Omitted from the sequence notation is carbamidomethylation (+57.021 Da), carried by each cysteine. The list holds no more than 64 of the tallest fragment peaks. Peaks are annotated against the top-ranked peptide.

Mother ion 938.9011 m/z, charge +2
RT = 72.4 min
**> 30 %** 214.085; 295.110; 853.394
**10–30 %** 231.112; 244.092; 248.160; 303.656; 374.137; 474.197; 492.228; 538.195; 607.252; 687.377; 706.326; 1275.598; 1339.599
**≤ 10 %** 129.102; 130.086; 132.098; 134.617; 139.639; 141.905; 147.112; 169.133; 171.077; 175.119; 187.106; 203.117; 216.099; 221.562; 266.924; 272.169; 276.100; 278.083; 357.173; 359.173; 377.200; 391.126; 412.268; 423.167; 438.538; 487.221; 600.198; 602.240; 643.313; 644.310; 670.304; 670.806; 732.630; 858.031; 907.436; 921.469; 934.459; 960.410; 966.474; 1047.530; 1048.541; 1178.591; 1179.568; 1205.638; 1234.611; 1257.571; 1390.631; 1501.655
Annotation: 147.112 = y1; 248.160 = y2; 377.200 = y3; 492.228 = y4; 607.252 = y5; 706.326 = y6; 853.394 = y7; 966.474 = y8; 1339.599 = y11; 670.304 = y11 2+; 295.110 = b2; 423.167 = b3; 538.195 = b4; 129.102 = y1-H2O; 130.086 = y1-NH3; 1275.598 = y11-CH4SO; 1390.631 = y12-CH4SO; 231.112 = b2-CH4SO; 359.173 = b3-CH4SO; 474.197 = b4-CH4SO; 960.410 = b8-CH4SO; 374.137 = int. PM[Oxidation]E; 391.126 = int. M[Oxidation]QD; 487.221 = int. PM[Oxidation]EI; 670.806 = y11 2+ isotope
ID: FM[Oxidation]QDPM[Oxidation]EIFVDDETK 0.99
PTMs: oxidation on M2 and oxidation on M6 | Intensity explained: 51% | Bond coverage: 11 of 14 | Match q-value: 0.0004 | From protein: Spliceosome RNA helicase DDX39B (DDX39B, Q13838) | Species: Homo sapiens | Measured neutral mass: 1875.788 Da

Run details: Species in the dataset: Caenorhabditis elegans and Homo sapiens. Digestion protease: trypsin. Mass spectrometer Q Exactive HF, fragmentation HCD.